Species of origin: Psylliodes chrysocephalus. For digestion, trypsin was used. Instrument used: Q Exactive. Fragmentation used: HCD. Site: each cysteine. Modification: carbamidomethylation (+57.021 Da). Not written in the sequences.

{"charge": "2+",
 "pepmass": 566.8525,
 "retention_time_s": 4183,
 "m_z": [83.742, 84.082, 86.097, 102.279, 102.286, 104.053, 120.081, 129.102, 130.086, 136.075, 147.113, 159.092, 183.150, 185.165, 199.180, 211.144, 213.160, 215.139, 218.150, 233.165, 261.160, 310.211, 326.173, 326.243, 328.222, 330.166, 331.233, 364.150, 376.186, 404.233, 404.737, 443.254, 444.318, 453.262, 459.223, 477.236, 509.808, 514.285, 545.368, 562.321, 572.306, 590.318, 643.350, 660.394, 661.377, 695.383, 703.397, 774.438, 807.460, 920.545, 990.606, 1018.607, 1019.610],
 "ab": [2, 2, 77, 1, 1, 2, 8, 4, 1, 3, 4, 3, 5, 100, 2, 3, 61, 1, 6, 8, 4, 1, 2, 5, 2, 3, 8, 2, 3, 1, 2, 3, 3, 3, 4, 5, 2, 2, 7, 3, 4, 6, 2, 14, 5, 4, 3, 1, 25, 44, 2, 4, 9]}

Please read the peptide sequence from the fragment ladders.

The neutral mass is 1131.690 Da for the 2+ precursor at m/z 566.8525.

y series, read from the C-terminus, beginning at water plus a proton (19.018):
y1 147.113: +128.095 = K
y2 218.150: +71.037 = A
y3 331.233: +113.083 = L/I
y4 444.318: +113.085 = L/I
y5 545.368: +101.050 = T
y6 660.394: +115.026 = D
y7 807.460: +147.066 = F
y8 920.545: +113.085 = L/I
y9 1019.610: +99.065 = V
MH+ exceeds the last y ion by 113.09, corresponding to L/I

Starting from a proton (1.007), the b series reads from the N-terminus:
b2 213.160: +212.153 = a gap that fits L/I + V (order open)
b3 326.243: +113.083 = L/I

Record: peptide IVLFDTLLAK, matched; mass 1131.690 Da, calculated. The ladders do not distinguish L from I.

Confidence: 0.99
Fragment matches: imm. K-NH3 at 84.08; imm. L/I at 86.10; imm. F at 120.08; y1-H2O at 129.10; y1-NH3 at 130.09; y1 at 147.11; a2 at 185.17; b2 at 213.16; internal TL at 215.14; y2 at 218.15; internal LF-CO at 233.17; internal LF at 261.16; internal TLL-H2O at 310.21; b3 at 326.24; internal TLL at 328.22; internal DTL at 330.17; y3 at 331.23; internal FDT at 364.15; internal LFD at 376.19; y7 2+ at 404.23; y4 at 444.32; internal LFDT at 477.24; y5 at 545.37; y6 at 660.39; y7 at 807.46; y8 at 920.55; y9 at 1019.61